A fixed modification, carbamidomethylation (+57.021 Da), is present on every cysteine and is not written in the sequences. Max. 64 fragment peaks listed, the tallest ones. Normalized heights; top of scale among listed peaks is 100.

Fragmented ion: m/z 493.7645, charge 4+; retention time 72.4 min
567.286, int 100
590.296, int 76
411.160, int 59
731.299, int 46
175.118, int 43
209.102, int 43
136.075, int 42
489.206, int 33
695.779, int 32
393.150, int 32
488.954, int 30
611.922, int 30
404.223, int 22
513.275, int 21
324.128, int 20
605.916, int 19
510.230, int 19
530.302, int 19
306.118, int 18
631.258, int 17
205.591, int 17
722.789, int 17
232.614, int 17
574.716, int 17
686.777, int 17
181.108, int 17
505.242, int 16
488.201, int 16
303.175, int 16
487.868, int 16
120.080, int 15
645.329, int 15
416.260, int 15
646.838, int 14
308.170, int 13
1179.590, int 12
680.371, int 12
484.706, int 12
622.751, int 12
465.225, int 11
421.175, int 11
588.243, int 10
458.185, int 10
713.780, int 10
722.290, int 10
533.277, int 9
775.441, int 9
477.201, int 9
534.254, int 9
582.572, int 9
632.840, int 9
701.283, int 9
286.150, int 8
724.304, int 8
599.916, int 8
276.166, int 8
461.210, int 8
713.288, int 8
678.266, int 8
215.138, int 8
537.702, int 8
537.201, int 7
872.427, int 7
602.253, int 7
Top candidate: IGHFDIRPENIIYQTR [0.99]
Modifications: none | Elemental formula: C89H138N26O25 | Monoisotopic mass: 1971.0326 Da | Precursor mass error: -1.9 ppm | Backbone bonds with an ion: 8 of 15 | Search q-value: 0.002 | Measured neutral mass: 1971.029 Da | Order not fixed by the main ion series: I1-H3, F4-E9
Marked peaks: y4+ at 567.286; b10++ at 590.296; y1+ at 175.118; immonium Y at 136.075; y3+ at 404.223; immonium F at 120.080; b11++ at 646.838; b3+ at 308.170; b10+ at 1179.590; y5+ at 680.371; b9++ at 533.277; y6-H2O+ at 775.441; y2+ at 276.166

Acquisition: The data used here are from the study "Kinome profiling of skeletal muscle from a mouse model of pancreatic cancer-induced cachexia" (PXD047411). Species of origin: Mus musculus. The sample: strain: C57BL/6J; material: quadriceps muscle; extract: multiplexed kinase inhibitor bead enrichment. Enzymatic digestion was performed using trypsin. Mass spectrometer Q Exactive HF, fragmentation HCD.